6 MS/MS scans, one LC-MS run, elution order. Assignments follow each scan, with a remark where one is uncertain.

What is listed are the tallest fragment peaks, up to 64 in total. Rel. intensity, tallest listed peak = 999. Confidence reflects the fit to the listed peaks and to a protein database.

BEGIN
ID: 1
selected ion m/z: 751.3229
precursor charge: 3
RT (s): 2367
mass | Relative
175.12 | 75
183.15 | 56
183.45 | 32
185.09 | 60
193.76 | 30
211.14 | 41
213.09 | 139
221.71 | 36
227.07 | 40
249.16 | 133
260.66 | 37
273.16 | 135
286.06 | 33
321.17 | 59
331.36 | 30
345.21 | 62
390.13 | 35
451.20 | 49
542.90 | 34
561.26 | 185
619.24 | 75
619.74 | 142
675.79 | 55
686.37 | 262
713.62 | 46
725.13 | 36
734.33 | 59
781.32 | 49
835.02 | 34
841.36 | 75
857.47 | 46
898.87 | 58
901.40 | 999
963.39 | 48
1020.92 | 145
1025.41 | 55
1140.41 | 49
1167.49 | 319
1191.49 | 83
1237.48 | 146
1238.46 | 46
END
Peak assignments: y1 (175.12), a2 (183.15), int(PD-CO) (185.09), b2 (211.14), int(PD) (213.09), y7++ (451.20), y4 (561.26), b12++ (675.79), y14++ (841.36), y15++ (898.87), y7 (901.40), y16++ (963.39), y17++ (1020.92)
Matches: {"IPDEN[+0.9840]GHDRAEDPQDEQER as its M+1 isotope": "75%", "other": "25%"}

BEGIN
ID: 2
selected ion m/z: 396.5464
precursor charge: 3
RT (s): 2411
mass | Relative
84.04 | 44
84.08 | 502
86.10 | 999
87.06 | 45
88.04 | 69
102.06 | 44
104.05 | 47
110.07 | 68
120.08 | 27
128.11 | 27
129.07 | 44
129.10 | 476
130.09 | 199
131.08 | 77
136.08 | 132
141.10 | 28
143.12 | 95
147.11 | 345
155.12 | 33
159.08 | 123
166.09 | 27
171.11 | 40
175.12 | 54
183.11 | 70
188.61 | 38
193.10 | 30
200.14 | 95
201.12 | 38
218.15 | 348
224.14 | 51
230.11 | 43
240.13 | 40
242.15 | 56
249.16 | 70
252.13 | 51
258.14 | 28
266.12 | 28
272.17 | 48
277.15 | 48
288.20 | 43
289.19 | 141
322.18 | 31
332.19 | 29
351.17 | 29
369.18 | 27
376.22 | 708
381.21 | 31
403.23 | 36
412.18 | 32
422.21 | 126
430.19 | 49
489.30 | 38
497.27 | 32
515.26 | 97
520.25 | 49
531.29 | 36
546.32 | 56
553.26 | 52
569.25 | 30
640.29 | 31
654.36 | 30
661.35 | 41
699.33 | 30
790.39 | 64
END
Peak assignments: imm E-H2O (84.04), imm K-NH3 (84.08), imm L/I (86.10), imm N (87.06), imm D (88.04), imm E (102.06), a1 (129.07), y1-H2O (129.10), y1-NH3 (130.09), int(SA-CO) (131.08), int(GI-CO) (143.12), y1 (147.11), int(SA) (159.08), int(GI) (171.11), y4++ (188.61), y2-H2O (200.14), y2-NH3 (201.12), y2 (218.15), int(SAA) (230.11), int(KE-H2O) (240.13), a2 (242.15), b2-H2O (252.13), int(KE) (258.14), y3 (289.19), y7-H2O++ (322.18), y4 (376.22), b3-NH3 (381.21), int(KEDG) (430.19), y5 (489.30), y6 (546.32), y7 (661.35), b6 (699.33), y8 (790.39)
Matches: {"[+42.0106]-NLKEDGISAAK": "85%", "other": "15%"}

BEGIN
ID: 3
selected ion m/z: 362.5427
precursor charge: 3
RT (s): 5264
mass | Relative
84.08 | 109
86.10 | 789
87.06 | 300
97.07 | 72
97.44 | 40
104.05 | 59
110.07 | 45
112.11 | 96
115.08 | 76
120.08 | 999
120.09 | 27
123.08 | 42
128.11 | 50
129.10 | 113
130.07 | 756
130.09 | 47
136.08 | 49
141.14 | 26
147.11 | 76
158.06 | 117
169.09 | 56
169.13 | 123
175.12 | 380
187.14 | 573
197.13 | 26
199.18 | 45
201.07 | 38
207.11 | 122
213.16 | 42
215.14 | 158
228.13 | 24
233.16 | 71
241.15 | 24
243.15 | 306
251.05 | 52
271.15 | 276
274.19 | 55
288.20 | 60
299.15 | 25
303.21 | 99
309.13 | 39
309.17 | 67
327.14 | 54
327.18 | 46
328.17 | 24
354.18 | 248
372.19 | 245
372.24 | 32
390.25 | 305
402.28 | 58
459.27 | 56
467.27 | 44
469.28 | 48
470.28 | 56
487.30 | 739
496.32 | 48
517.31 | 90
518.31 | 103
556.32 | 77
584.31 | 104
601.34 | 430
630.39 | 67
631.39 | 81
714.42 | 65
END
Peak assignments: imm K-NH3 (84.08), imm L/I (86.10), imm N (87.06), imm M (104.05), a1 (130.07), b1 (158.06), y1 (175.12), int(LT-CO) (187.14), int(LT-H2O) (197.13), int(LT) (215.14), int(IN) (228.13), a2 (243.15), b2 (271.15), y2 (303.21), b3-H2O (354.18), b3 (372.19), y3-H2O (372.24), y3 (390.25), b4-H2O (467.27), y4-NH3 (470.28), y4 (487.30), y5-NH3 (584.31), y5 (601.34), y6 (714.42)
Matches: {"[+26.0157]-MLTINPSKR": "85%", "other": "15%"}

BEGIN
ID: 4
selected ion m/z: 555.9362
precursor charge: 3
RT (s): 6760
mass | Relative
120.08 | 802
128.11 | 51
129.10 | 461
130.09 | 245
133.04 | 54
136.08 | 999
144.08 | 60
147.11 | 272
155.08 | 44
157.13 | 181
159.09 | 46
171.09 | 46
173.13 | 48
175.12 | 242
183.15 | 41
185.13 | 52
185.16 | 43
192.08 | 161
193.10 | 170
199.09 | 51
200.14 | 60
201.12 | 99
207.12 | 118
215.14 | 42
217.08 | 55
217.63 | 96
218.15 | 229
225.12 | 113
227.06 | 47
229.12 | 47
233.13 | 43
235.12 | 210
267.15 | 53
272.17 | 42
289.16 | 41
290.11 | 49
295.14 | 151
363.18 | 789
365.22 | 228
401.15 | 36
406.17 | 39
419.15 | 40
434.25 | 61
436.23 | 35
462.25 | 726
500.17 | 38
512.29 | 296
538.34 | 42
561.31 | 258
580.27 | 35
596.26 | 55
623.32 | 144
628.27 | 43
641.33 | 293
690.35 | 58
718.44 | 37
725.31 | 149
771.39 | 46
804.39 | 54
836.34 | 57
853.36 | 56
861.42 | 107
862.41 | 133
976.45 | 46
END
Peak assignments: imm F (120.08), y1-H2O (129.10), y1-NH3 (130.09), imm Y (136.08), y1 (147.11), y2-H2O (200.14), y2-NH3 (201.12), a2 (207.12), y2 (218.15), int(VE) (229.12), b2 (235.12), int(FF-CO) (267.15), int(FF) (295.14), b3 (363.18), y3 (365.22), a4 (434.25), b4 (462.25), y4 (512.29), b5 (561.31), y5-H2O (623.32), y5 (641.33), b6 (690.35), y6 (804.39), y7 (861.42), b8 (862.41), y8 (976.45)
Matches: {"[+26.0157]-AHQVVEDGYEFFAK": "90%"}

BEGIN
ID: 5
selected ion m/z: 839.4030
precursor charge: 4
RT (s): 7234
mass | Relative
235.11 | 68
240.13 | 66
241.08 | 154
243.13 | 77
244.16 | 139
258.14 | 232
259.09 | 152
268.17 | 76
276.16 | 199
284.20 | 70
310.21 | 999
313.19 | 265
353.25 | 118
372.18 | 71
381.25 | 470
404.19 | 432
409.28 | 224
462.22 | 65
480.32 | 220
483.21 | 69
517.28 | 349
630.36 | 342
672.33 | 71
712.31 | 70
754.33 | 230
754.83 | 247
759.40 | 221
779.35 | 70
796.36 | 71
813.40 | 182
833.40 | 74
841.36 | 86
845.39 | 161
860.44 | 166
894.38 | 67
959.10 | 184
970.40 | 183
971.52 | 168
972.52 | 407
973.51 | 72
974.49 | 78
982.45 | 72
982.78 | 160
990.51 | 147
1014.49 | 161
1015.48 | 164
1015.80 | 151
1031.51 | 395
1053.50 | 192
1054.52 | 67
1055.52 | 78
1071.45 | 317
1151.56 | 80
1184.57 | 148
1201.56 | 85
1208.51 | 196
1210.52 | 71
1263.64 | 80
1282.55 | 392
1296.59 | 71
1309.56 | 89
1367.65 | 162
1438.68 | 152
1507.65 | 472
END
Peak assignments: int(EE-H2O) (241.08), int(IE) (243.13), y2-H2O (258.14), int(EE) (259.09), int(VAP) (268.17), y2 (276.16), int(LVA) (284.20), b3 (310.21), b4 (409.28), y4 (462.22), b5 (480.32), y6 (712.31), y13++ (754.33), y13++ isotope (754.83), y7 (841.36), y22+++ (845.39), y25+++ (959.10), y8 (970.40), y26+++ (982.78), y27+++ (1015.80), y28+++ (1053.50), y9 (1071.45), b22-NH3++ (1184.57), y10 (1208.51), y11 (1309.56), b26-NH3++ (1438.68), y13 (1507.65)
Matches: {"VPLVAPEDLRDDVIEN[+0.9840]APTTHTEEYSGEEK": "45%", "VPLVAPEDLRDDVIENAPTTHTEEYSGEEK as its M+1 isotope": "25%", "VPLVAPEDLR[+0.9840]DDVIENAPTTHTEEYSGEEK": "5%", "other": "25%"}

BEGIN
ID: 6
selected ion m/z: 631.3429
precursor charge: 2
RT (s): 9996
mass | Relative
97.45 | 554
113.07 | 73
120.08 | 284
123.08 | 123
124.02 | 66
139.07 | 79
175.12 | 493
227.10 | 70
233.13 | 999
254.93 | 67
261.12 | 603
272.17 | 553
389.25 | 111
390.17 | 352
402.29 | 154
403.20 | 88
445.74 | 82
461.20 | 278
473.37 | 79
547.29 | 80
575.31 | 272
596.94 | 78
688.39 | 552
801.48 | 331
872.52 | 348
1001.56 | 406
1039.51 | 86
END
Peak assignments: imm F (120.08), y1 (175.12), a2 (233.13), b2 (261.12), y3 (389.25), b3 (390.17), b4 (461.20), y5 (575.31), y6 (688.39), y7 (801.48), y8 (872.52), y9 (1001.56)
Matches: {"[+26.0157]-SFEALLADLTR": "70%", "other": "30%"}

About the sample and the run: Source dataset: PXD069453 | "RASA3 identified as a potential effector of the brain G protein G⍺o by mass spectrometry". In terms of species, the sample is from Mus musculus. The study asks whether activated Gαo directly binds effector proteins in the brain. Gαo complexes were immunopurified from mouse brain lysates pretreated with GDP or GTPγS, with control IgG immunoprecipitations as negative controls, in triplicate, and analysed by LC-MS/MS to find proteins enriched with active Gαo. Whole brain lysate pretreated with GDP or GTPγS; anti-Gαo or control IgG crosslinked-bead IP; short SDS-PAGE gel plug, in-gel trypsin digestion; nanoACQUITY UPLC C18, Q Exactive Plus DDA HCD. Sample conditions: material: whole brain lysate immunoprecipitate; treatment: anti-Gαo IP, GDP; dose: 100 µM nucleotide; extract: gel plug in-gel tryptic digest. The proteins underwent trypsin digestion. Spectra from Q Exactive Plus, fragmentation method HCD.